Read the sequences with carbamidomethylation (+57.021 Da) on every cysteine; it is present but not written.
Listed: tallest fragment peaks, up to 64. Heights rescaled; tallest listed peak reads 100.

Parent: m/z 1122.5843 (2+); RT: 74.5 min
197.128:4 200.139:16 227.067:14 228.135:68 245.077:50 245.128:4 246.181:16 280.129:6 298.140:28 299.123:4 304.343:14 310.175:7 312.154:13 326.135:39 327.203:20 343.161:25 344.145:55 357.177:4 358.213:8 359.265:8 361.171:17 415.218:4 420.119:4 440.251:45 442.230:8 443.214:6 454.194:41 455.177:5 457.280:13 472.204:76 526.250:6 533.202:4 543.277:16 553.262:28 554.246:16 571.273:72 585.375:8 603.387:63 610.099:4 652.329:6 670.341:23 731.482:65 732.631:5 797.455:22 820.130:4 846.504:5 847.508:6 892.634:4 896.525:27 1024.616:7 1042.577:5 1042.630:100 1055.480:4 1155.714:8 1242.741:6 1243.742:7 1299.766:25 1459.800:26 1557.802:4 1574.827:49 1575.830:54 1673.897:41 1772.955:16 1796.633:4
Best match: EDVQVVDCGSLPVDKPFLVK
Assignment confidence: 99%
Modified residues: only the fixed ones | Elemental formula: C100H162N24O32S | Calculated mass: 2243.1508 Da | Backbone bonds with an ion: 15 of 19 | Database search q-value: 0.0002 | Precursor neutral mass: 2243.154 Da
Marked peaks: y9 = 1042.630, b4 = 472.204, b5 = 571.273, VQ internal = 228.135, y6 = 731.482, y5 = 603.387, b3 = 344.145, y14 isotope = 1575.830, b2 = 245.077, y14 = 1574.827, PVDK internal = 440.251, y15 = 1673.897, b4-H2O = 454.194, b3-H2O = 326.135, b5-H2O = 553.262, y13 = 1459.800, y12 = 1299.766, DVQ internal = 343.161, b6 = 670.341, VQV internal = 327.203, a5 = 543.277, y16 = 1772.955, y2 = 246.181, b5-NH3 = 554.246, VQ-CO internal = 200.139, b2-H2O = 227.067, PFLV internal = 457.280, PVD internal = 312.154, PFL internal = 358.213, DVQV internal = 442.230, y3 = 359.265, y10 = 1155.714, y9-H2O = 1024.616, y11 isotope = 1243.742, b6-H2O = 652.329, y11 = 1242.741, b4-NH3 = 455.177, y7 = 846.504, y14-NH3 = 1557.802, PV internal = 197.128, PF internal = 245.128, DCGS internal = 420.119

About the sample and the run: Digestion was done with trypsin. Mass spectrometer used: Q Exactive.